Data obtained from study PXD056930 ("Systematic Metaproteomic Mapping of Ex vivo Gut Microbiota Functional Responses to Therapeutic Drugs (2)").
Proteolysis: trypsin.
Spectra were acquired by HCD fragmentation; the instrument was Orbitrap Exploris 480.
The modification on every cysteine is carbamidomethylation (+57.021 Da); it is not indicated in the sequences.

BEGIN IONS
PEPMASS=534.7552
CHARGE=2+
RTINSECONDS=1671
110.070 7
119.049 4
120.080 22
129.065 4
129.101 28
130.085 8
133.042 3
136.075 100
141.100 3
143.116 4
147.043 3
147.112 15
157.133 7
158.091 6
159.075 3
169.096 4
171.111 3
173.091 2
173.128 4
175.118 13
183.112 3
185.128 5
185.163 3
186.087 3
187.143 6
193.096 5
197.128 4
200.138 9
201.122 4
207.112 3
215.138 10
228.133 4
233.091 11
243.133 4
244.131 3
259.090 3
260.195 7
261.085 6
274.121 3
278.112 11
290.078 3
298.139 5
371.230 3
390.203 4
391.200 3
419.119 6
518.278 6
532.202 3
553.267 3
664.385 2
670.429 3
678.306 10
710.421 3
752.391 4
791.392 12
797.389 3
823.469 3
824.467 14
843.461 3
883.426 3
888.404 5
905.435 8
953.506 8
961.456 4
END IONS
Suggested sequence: YNLCEELK
Est. probability: 99%
Precursor error: +0.1 ppm | Explained intensity: 58% | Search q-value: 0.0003 | Precursor neutral mass: 1067.496 Da
Fragment matches: y1-H2O = 129.101, y1-NH3 = 130.085, immonium C(cam) = 133.042, immonium Y = 136.075, y1 = 147.112, NL-CO internal = 200.138, EL-CO internal = 215.138, NL internal = 228.133, EL internal = 243.133, EE internal = 259.090, y2 = 260.195, b2-NH3 = 261.085, LC internal = 274.121, b2 = 278.112, CE internal = 290.078, y3-H2O = 371.230, b3 = 391.200, CEE internal = 419.119, y4 = 518.278, LCEE internal = 532.202, y5 = 678.306, y6 = 791.392, y7-NH3 = 888.404, y7 = 905.435